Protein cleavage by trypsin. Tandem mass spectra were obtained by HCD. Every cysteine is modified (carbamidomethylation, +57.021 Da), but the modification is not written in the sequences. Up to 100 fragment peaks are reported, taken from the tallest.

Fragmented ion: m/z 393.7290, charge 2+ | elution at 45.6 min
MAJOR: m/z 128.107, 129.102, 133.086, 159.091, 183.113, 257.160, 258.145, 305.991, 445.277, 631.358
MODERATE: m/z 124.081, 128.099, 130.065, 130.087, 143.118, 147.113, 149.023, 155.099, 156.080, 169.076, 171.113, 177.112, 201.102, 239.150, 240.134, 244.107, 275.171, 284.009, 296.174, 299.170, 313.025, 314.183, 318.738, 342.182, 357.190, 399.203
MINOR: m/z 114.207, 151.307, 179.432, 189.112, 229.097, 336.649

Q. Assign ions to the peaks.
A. 128.107 = a1 | 129.102 = y1-H2O | 130.087 = y1-NH3 | 143.118 = internal GI-CO | 147.113 = y1 | 159.091 = imm. W | 171.113 = internal GI | 244.107 = internal WG | 257.160 = y2-H2O | 258.145 = y2-NH3 | 275.171 = y2 | 299.170 = internal GIQ | 314.183 = a2 | 342.182 = b2 | 357.190 = internal WGI | 399.203 = b3 | 445.277 = y4 | 631.358 = y5

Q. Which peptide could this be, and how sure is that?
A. (ac)-LWGIQK (98%)